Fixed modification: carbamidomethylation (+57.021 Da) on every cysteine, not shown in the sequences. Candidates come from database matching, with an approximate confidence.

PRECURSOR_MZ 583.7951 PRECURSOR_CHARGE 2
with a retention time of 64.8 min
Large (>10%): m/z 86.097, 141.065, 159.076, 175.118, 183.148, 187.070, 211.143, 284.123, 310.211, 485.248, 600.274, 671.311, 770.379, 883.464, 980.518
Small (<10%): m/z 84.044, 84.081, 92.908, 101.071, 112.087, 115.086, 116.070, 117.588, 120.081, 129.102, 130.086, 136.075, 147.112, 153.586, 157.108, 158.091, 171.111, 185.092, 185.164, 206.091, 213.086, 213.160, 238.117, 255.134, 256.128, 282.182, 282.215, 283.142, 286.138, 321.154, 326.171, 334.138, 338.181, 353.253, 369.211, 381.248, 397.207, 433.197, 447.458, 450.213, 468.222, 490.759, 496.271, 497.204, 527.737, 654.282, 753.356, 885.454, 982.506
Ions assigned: 86.10 immonium L/I, 112.09 immonium R-NH3, 120.08 immonium F, 136.08 immonium Y, 157.11 y1-H2O, 158.09 y1-NH3, 159.08 a2, 171.11 VA internal, 175.12 y1, 183.15 PL-CO internal, 185.09 DP-CO internal, 185.16 LV-CO internal, 187.07 b2, 211.14 PL internal, 213.09 DP internal, 213.16 LV internal, 256.13 a3, 284.12 b3, 286.14 VAD internal, 310.21 PLV internal, 321.15 y2-NH3, 326.17 DPL internal, 334.14 ADF internal, 338.18 y2, 369.21 a4, 381.25 PLVA internal, 397.21 b4, 468.22 y3-NH3, 485.25 y3, 490.76 y8^2, 496.27 b5, 497.20 ADFY internal, 600.27 y4, 654.28 y5-NH3, 671.31 y5, 753.36 y6-NH3, 770.38 y6, 883.46 y7, 980.52 y8
Proposed peptides:
1. ADPLVADFYR (confidence 99%)
Modifications: none
Formula: C54H79N13O16
Theoretical neutral mass: 1165.5768 Da
Error: -1.0 ppm
Intensity explained: 90%
Bond coverage: 8 of 9
Source protein: GTPase Der (der, A0A0K2GJ36)
Location: 138-147
Protein's organism: Nitrospira moscoviensis
Precursor neutral mass: 1165.576 Da
Order not shown by the fragments: A1-D2

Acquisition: The biological source of the sample is Nitrospira moscoviensis. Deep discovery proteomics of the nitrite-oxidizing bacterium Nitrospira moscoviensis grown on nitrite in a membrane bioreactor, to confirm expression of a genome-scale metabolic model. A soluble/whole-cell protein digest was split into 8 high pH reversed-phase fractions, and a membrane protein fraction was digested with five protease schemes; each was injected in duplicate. Experimental condition: run type: fraction series; strain: M-1; genome: NZ_CP011801.1; material: cells; medium: NOB mineral salts medium with nitrite; setting: membrane bioreactor, steady state; extract: soluble protein fraction, high pH reversed-phase fractionated; fraction: high pH fraction 3. The digest was prepared with trypsin. The instrument used was Q Exactive.